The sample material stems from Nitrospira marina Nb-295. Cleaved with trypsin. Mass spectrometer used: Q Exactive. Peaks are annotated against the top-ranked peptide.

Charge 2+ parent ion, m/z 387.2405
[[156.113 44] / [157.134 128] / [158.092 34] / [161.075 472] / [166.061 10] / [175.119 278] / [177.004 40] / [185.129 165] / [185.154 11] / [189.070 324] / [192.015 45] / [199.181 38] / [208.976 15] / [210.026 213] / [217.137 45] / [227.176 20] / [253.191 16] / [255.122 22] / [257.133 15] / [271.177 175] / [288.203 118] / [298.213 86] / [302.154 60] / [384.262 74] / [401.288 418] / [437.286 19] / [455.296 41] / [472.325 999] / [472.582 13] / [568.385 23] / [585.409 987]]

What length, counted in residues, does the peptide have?
Residues: 7.

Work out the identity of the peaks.
| m/z | ion |
|---|---|
| 157.134 | int(LA-CO) |
| 158.092 | y1-NH3 |
| 161.075 | a2 |
| 175.119 | y1 |
| 185.129 | int(LA) |
| 189.070 | b2 |
| 199.181 | int(LL-CO) |
| 227.176 | int(LL) |
| 271.177 | y2-NH3 |
| 288.203 | y2 |
| 298.213 | int(LAL) |
| 302.154 | b3 |
| 384.262 | y3-NH3 |
| 401.288 | y3 |
| 455.296 | y4-NH3 |
| 472.325 | y4 |
| 568.385 | y5-NH3 |
| 585.409 | y5 |

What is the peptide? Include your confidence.
GMLALLR
Match probability: 95%

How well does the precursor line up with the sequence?
The error is +4.5 ppm relative to the theoretical m/z of 387.2387.

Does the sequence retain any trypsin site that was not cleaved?
The peptide contains none.